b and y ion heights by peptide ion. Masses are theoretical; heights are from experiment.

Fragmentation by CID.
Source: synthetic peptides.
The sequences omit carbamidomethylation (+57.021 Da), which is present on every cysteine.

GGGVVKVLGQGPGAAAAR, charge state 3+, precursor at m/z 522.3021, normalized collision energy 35
159.10	1	y3++
172.07	1	b3
175.12	2	y1
230.14	1	y5++
246.16	5	y2
258.65	1	y6++
271.14	16	b4
299.19	1	b7++
307.17	89	y7++
317.19	13	y3
335.69	63	y8++
355.73	1	b8++
370.21	12	b5
384.24	1	b9++
388.23	39	y4
399.71	12	y9++
428.23	43	y10++
448.27	16	b10++
459.27	17	y5
476.78	40	b11++
484.77	10	y11++
498.30	5	b6
516.29	87	y6
534.30	7	y12++
553.82	10	b13++
589.34	33	b14++
597.37	4	b7
598.35	13	y13++
613.34	53	y7
624.86	9	b15++
647.88	100	y14++
660.38	9	b16++
670.36	30	y8
695.89	2	b17++
697.42	4	y15++
710.46	42	b8
725.93	6	y16++
754.44	1	y17++
767.48	12	b9
798.42	1	y9
855.44	3	y10
895.54	23	b10
952.56	26	b11
1049.61	2	b12
1106.63	1	b13

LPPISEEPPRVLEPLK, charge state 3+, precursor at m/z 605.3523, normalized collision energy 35
179.13	1	y3++
211.14	7	b2
260.20	1	y2
300.19	1	y5++
308.20	1	b3
349.73	1	y6++
357.25	2	y3
421.28	1	b4
476.30	1	y8++
486.29	1	y4
508.31	1	b5
524.83	6	y9++
589.35	3	y10++
599.38	1	y5
637.36	1	b6
653.87	2	y11++
697.39	7	y12++
698.44	7	y6
729.40	3	b13++
753.93	5	y13++
766.40	3	b7
777.93	1	b14++
802.46	100	y14++
834.47	2	b15++
850.98	4	y15++
854.55	1	y7
863.45	1	b8
951.60	1	y8
960.50	1	b9
1048.65	1	y9
1177.69	1	y10
1393.77	1	y12
1457.80	1	b13

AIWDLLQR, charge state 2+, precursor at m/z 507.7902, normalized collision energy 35
175.12	6	y1
185.13	13	b2
303.18	15	y2
371.21	6	b3
415.73	100	y6++
416.26	100	y3
472.27	3	y7++
486.23	6	b4
529.35	7	y4
599.32	12	b5
644.37	20	y5
712.40	13	b6
830.45	73	y6
840.46	9	b7
943.54	1	y7

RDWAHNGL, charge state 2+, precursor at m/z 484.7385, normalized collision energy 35
189.12	2	y2
256.13	1	y5++
265.13	1	b4++
272.14	12	b2
303.17	10	y3
333.66	44	b5++
349.17	1	y6++
390.68	100	b6++
419.19	70	b7++
440.23	15	y4
458.21	6	b3
511.26	3	y5
529.25	34	b4
666.31	60	b5
697.34	5	y6
780.35	1	b6
812.37	1	y7
837.38	1	b7

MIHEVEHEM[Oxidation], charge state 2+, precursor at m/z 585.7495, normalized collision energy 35
166.05	1	y1
245.13	1	b2
281.10	1	y4++
295.10	2	y2
370.18	1	b6++
382.19	11	b3
395.16	1	y6++
432.15	13	y3
438.71	2	b7++
463.69	100	y7++
503.23	8	b8++
511.23	7	b4
520.23	7	y8++
561.20	5	y4
610.30	4	b5
660.27	11	y5
739.34	4	b6
789.31	17	y6
876.40	4	b7
926.37	11	y7
1005.45	3	b8
1039.45	1	y8

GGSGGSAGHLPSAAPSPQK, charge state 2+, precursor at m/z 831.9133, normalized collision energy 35
259.10	1	b4
275.17	1	y2
316.13	1	b5
372.22	12	y3
403.16	1	b6
441.74	1	y9++
459.26	2	y4
474.19	1	b7
483.23	1	b12++
498.28	1	y10++
518.74	1	b13++
531.22	1	b8
554.26	1	b14++
556.31	24	y5
566.81	1	y11++
595.32	1	y12++
602.79	1	b15++
627.35	11	y6
630.84	2	y13++
646.30	1	b16++
668.27	18	b9
674.35	3	y14++
698.38	4	y7
702.87	2	y15++
731.38	5	y16++
758.86	3	b18++
774.89	5	y17++
781.36	71	b10
785.42	4	y8
803.40	1	y18++
878.41	2	b11
882.47	100	y9
965.44	3	b12
995.55	30	y10
1036.48	12	b13
1107.52	42	b14
1132.61	10	y11
1189.63	19	y12
1204.57	2	b15
1260.67	4	y13
1291.60	13	b16
1347.70	1	y14
1388.66	1	b17
1404.72	1	y15
1516.71	1	b18
1548.78	1	y17